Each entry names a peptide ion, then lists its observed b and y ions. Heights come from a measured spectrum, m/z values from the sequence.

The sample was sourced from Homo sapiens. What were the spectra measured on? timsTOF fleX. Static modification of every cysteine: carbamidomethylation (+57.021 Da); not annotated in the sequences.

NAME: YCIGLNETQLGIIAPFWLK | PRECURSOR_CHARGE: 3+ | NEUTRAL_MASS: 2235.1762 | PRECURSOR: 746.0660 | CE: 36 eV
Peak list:
987.603 ... 999 [y8]
874.519 ... 964 [y7]
1079.483 ... 736 [b9]
850.376 ... 701 [b7]
1157.708 ... 648 [y10]
1044.624 ... 631 [y9]
1192.567 ... 508 [b10]
951.424 ... 175 [b8]

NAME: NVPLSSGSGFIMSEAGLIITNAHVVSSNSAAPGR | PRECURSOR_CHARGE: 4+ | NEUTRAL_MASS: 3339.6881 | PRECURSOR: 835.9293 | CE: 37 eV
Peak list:
1076.061 ... 999 [y22^2]
1141.582 ... 598 [y23^2]
846.406 ... 547 [y9]
932.505 ... 465 [y19^2]
847.453 ... 439 [y17^2]
1032.545 ... 420 [y21^2]
799.394 ... 299 [b9]
945.475 ... 261 [y10]
946.463 ... 248 [b10]
1059.547 ... 216 [b11]
968.024 ... 165 [y20^2]
1044.543 ... 64 [y11]

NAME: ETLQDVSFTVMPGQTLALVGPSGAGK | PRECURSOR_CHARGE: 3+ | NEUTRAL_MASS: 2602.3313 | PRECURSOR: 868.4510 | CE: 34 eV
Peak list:
959.509 ... 999 [y20^2]
1009.043 ... 940 [y21^2]
1070.620 ... 881 [y12]
785.452 ... 867 [y9]
920.436 ... 867 [b8]
842.459 ... 779 [y18^2]
1021.484 ... 661 [b9]
472.240 ... 558 [b4]
573.299 ... 470 [y7]
1120.552 ... 382 [b10]
1251.593 ... 191 [b11]
856.489 ... 162 [y10]
969.573 ... 162 [y11]

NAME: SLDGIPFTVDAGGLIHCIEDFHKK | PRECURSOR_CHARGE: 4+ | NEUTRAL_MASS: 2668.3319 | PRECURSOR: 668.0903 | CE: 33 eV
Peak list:
919.965 ... 999 [y16^2]
812.917 ... 852 [y14^2]
1044.023 ... 786 [y18^2]
1092.549 ... 672 [y19^2]
970.488 ... 639 [y17^2]
870.430 ... 590 [y15^2]
916.489 ... 344 [y7]

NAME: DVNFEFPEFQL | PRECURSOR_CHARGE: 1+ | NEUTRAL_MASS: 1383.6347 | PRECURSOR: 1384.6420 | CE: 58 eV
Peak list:
909.435 ... 999 [y7]
978.420 ... 620 [b8]
1125.489 ... 481 [b9]
1056.504 ... 357 [y8]
849.378 ... 175 [b7]
1253.547 ... 175 [b10]
1170.547 ... 168 [y9]
780.393 ... 87 [y6]

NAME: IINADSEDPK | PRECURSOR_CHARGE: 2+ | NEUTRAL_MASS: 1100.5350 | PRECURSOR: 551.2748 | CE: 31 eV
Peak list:
575.267 ... 999 [y5]
988.458 ... 893 [y9]
690.294 ... 638 [y6]
875.374 ... 255 [y8]
761.331 ... 234 [y7]

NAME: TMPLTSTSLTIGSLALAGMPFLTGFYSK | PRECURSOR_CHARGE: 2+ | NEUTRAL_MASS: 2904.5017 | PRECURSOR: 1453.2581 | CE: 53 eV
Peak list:
819.392 ... 999 [b8]
1146.608 ... 655 [b11]
1059.551 ... 586 [y9]
1203.629 ... 436 [b12]
1033.523 ... 379 [b10]
1247.613 ... 321 [y11]
1190.591 ... 310 [y10]
932.476 ... 115 [b9]